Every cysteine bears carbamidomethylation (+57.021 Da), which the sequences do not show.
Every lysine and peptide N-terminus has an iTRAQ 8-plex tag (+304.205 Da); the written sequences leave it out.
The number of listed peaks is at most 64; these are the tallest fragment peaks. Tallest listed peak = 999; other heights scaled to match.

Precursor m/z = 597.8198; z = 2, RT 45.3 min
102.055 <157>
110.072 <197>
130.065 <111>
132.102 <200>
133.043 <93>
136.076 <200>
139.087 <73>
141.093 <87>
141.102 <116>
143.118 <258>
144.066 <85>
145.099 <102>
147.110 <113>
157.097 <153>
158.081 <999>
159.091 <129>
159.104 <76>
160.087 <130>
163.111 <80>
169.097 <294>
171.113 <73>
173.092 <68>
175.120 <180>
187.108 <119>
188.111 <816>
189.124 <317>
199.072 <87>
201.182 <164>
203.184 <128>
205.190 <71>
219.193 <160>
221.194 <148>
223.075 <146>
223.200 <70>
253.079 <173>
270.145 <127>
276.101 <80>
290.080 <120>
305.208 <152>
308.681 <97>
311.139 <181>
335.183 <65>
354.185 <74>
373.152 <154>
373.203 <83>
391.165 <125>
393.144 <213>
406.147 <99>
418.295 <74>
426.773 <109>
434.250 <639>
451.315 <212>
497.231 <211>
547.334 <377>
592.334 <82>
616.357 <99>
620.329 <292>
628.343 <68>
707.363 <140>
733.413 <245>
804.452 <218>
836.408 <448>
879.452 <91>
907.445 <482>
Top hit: EICEAVGL
Conf.: 0.99
Could also be: nothing close
Molecular formula: C44[13C]7H87N12[15N]O17S; Theoretical neutral mass: 1193.6269 Da; Explained intensity: 26%; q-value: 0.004; Protein: Pulmonary surfactant-associated protein B (C7M84_011290, A0A423UA78); Residues: 338-345; Precursor neutral mass: 1193.625 Da; Residues the ladder does not order: none
Peak labels: imm. E (102.055); y1 (132.102); imm. C(cam) (133.043); y2-H2O (171.113); y2 (189.124); b1 (434.250); b2 (547.334); b3 (707.363); b4 (836.408); a5 (879.452); b5 (907.445)

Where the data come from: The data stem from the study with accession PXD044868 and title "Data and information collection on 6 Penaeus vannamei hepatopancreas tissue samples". Source species: Penaeus vannamei. Sample conditions: material: hepatopancreas; treatment: white spot syndrome virus infection; time: 12 h post infection. The proteins were cleaved with trypsin. The peptides were measured on Q Exactive HF.